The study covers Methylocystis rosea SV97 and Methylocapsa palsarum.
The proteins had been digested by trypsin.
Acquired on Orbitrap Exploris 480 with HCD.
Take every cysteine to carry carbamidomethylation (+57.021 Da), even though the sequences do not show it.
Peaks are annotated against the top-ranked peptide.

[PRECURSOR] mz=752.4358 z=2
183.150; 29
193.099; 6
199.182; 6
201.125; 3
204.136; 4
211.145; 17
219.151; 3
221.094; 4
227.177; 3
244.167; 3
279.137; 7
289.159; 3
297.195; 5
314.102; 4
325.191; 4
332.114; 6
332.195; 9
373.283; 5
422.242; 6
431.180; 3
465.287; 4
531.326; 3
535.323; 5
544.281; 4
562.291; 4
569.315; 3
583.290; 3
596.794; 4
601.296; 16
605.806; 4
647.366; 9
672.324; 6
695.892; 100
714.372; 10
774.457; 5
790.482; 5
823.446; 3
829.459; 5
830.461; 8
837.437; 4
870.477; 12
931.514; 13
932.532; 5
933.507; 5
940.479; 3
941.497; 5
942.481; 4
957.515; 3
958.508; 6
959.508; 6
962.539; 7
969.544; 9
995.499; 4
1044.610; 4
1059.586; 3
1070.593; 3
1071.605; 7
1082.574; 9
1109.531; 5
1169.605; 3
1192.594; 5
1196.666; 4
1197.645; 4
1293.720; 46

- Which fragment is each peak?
  a2 (183.150), y2 (204.136), b2 (211.145), int PGGI (325.191), y4 (332.195), b5 (422.242), b6 (535.323), y6 (544.281), y7 (601.296), y15++ (647.366), y16++ (695.892), y8 (714.372), b9 (790.482), y10 (870.477), y11 (969.544), y14 (1196.666), y15 (1293.720)

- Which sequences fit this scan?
  LPPGGIVGVIGPN(+0.98)GAGK
Match confidence: 0.98
Also possible: none

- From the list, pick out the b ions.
  b2, b5, b6 and b9.